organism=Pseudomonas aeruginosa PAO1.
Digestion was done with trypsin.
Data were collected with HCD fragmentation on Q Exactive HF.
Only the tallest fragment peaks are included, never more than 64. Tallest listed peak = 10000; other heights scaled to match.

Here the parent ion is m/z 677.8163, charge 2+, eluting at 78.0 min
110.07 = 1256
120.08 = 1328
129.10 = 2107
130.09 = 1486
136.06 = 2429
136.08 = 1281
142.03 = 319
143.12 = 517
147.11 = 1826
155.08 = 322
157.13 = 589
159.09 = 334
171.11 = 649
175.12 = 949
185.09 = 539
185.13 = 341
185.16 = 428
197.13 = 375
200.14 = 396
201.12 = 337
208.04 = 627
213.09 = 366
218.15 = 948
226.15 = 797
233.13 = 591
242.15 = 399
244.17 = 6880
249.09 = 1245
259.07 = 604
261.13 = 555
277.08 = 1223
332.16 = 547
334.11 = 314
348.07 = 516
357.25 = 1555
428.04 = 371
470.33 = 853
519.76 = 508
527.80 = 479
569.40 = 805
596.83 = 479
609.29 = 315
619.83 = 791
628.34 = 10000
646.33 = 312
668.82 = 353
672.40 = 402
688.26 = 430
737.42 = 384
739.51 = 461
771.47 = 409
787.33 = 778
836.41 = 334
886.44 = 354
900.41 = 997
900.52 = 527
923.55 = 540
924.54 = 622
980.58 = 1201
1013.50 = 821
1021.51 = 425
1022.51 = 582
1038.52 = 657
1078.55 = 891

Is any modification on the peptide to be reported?
Yes: oxidation on M1 and phosphorylation on S5.

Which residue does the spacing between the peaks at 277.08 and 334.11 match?
It works out to 57.03, which fits glycine (G) (residue mass 57.02).

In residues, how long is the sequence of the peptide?
Residues: 12.

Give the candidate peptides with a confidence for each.
M[Oxidation]EGDS[Phospho]GLVLLPK, probability 99%

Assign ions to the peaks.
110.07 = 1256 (none)
120.08 = 1328 (none)
129.10 = 2107 (y1-H2O)
130.09 = 1486 (y1-NH3)
136.06 = 2429 (none)
136.08 = 1281 (none)
142.03 = 319 (none)
143.12 = 517 (none)
147.11 = 1826 (y1)
155.08 = 322 (none)
157.13 = 589 (none)
159.09 = 334 (none)
171.11 = 649 (none)
175.12 = 949 (none)
185.09 = 539 (none)
185.13 = 341 (none)
185.16 = 428 (none)
197.13 = 375 (none)
200.14 = 396 (none)
201.12 = 337 (none)
208.04 = 627 (none)
213.09 = 366 (b2-CH4SO)
218.15 = 948 (none)
226.15 = 797 (y2-H2O)
233.13 = 591 (none)
242.15 = 399 (none)
244.17 = 6880 (y2)
249.09 = 1245 (a2)
259.07 = 604 (b2-H2O)
261.13 = 555 (none)
277.08 = 1223 (b2)
332.16 = 547 (none)
334.11 = 314 (b3)
348.07 = 516 (none)
357.25 = 1555 (y3)
428.04 = 371 (none)
470.33 = 853 (y4)
519.76 = 508 (none)
527.80 = 479 (none)
569.40 = 805 (y5)
596.83 = 479 (none)
609.29 = 315 (none)
619.83 = 791 (none)
628.34 = 10000 (none)
646.33 = 312 (none)
668.82 = 353 (precursor-H2O++)
672.40 = 402 (none)
688.26 = 430 (b7-H3PO4)
737.42 = 384 (none)
739.51 = 461 (y7)
771.47 = 409 (none)
787.33 = 778 (b8-H3PO4)
836.41 = 334 (none)
886.44 = 354 (none)
900.41 = 997 (b9-H3PO4)
900.52 = 527 (none)
923.55 = 540 (y9-H3PO4)
924.54 = 622 (y9-H3PO4 isotope)
980.58 = 1201 (y10-H3PO4)
1013.50 = 821 (b10-H3PO4)
1021.51 = 425 (none)
1022.51 = 582 (none)
1038.52 = 657 (none)
1078.55 = 891 (y10)

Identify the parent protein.
RoxR (roxR, Q9HVS8), residues 66 to 77.

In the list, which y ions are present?
y1, y2, y3, y4, y5, y7 and y10.

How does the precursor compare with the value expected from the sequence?
The calculated m/z equals 677.8198; accordingly, the error equals -5.2 ppm.

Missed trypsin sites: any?
Missed sites: 0.